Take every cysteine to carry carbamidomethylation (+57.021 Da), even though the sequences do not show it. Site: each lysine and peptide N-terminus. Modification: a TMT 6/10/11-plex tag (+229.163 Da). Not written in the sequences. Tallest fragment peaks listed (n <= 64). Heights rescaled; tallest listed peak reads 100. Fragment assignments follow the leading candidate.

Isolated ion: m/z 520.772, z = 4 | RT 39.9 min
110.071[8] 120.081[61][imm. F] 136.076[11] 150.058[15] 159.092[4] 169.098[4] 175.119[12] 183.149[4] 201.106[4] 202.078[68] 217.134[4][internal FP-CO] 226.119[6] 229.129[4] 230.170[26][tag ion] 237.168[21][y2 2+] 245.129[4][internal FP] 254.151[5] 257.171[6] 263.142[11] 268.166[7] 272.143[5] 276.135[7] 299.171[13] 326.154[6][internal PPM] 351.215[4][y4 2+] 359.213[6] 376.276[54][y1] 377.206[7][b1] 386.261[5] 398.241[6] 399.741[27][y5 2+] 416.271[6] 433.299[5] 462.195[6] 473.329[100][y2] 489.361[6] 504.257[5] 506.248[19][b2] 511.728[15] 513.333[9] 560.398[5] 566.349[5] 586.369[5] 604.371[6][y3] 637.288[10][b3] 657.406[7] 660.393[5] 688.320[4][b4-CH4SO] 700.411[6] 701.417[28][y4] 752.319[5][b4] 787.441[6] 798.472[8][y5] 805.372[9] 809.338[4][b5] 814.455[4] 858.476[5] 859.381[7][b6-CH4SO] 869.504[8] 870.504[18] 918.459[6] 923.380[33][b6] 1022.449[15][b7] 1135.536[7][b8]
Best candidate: M(+15.99)EMDGNVLFPPMPK, probability 99%
Molecular formula: C87[13C]8H152N18[15N]2O25S3
Explained intensity: 57%
Backbone bonds with an ion: 13 of 13
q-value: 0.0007
Order taken from the database: none

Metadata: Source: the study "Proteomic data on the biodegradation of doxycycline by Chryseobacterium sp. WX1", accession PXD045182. Sample origin: Chryseobacterium sp. P567. Recorded for this sample: strain: WX1; material: cells; time: 24 h; medium: doxycycline degradation medium. Cleavage enzyme: trypsin. The spectra come from Orbitrap Exploris 480, and fragmentation was by HCD.